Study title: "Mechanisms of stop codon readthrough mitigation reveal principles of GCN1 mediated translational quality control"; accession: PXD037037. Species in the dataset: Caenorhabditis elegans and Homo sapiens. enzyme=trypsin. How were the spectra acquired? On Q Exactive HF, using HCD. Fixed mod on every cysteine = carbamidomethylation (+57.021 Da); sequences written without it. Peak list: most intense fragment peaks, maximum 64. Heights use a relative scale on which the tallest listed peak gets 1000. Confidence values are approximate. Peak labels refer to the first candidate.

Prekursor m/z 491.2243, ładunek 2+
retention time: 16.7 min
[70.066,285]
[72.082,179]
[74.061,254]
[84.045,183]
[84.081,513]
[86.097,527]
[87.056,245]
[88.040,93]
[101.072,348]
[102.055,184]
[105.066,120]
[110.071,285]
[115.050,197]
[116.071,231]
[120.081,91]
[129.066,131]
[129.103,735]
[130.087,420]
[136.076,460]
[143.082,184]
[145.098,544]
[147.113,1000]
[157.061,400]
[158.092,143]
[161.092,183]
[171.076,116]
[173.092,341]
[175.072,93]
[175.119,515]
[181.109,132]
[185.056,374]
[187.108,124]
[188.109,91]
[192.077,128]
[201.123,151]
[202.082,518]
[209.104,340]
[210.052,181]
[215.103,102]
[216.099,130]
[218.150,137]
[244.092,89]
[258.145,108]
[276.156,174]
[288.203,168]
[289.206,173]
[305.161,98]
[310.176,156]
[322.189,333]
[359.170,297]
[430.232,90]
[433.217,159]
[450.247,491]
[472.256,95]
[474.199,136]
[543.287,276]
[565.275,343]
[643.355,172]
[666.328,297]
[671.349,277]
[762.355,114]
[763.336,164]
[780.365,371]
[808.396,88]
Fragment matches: 175.119 y1, 322.189 y2, 450.247 y3, 565.275 y4, 666.328 y5, 780.365 y6, 202.082 b2, 158.092 y1-NH3, 305.161 y2-NH3, 433.217 y3-NH3, 762.355 y6-H2O, 763.336 y6-NH3, 185.056 b2-NH3, 74.061 immonium T, 84.045 immonium Q-NH3, 87.056 immonium N, 88.040 immonium D, 101.072 immonium Q, 120.081 immonium F
Assignment: SNNTDQFR [0.99]
Mods: none; Formula: C39H60N14O16; Calculated monoisotopic mass: 980.4312 Da; Bonds covered: 6 of 7; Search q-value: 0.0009; Protein match: Isoform a of ABC transporter ced-7 (ced-7, P34358-2); Species: Caenorhabditis elegans; Order not fixed by the main ion series: S1-N2